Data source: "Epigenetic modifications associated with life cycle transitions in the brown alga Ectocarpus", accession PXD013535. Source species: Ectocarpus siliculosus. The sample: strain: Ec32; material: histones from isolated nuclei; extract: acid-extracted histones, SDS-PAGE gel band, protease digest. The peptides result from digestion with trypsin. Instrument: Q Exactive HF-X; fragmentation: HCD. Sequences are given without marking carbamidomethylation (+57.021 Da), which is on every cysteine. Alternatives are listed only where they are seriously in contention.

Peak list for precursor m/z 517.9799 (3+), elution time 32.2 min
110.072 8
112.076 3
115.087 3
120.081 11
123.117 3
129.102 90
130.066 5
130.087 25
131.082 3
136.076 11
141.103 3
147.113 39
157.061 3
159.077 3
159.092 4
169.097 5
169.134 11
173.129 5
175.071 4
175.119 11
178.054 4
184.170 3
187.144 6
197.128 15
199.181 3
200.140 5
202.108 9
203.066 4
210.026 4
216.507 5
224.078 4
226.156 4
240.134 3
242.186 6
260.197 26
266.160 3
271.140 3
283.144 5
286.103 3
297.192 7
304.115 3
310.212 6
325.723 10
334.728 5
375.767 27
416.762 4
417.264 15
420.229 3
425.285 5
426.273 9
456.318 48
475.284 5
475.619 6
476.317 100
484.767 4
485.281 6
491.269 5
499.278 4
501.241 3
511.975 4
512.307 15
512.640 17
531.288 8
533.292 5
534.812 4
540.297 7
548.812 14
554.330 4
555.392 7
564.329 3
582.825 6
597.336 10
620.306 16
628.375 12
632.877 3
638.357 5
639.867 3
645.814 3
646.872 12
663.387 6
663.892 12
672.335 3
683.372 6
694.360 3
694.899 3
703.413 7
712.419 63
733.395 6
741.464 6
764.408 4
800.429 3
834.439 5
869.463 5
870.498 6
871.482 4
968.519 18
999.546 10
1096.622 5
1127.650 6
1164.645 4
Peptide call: KPAKKEEWVPVLK, 99%
Chemical formula: C74H122N18O18
Calculated monoisotopic mass: 1550.9184 Da
Error: -0.4 ppm
Bond coverage: 12 of 12
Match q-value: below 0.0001
Measured neutral mass: 1550.918 Da
Assignments: 147.11 is y1; 260.20 is y2; 456.32 is y4; 555.39 is y5; 741.46 is y6; 870.50 is y7; 999.55 is y8; 1127.65 is y9; 564.33 is y9^2+; 628.38 is y10^2+; 663.89 is y11^2+; 712.42 is y12^2+; 475.28 is y12^3+; 226.16 is b2; 297.19 is b3; 425.29 is b4; 499.28 is b8^2+; 1096.62 is b9; 548.81 is b9^2+; 597.34 is b10^2+; 646.87 is b11^2+; 703.41 is b12^2+; 129.10 is y1-18; 130.09 is y1-17; 242.19 is y2-18; 491.27 is y8-18^2+; 540.30 is b9-17^2+; 638.36 is b11-17^2+; 694.90 is b12-17^2+; 511.98 is precursor-18^3+; 512.31 is precursor-17^3+; 310.21 is PVL internal; 554.33 is PAKKE internal; 683.37 is PAKKEE internal; 159.09 is imm. W; 475.62 is y12^3+ isotope; 512.64 is precursor-17^3+ isotope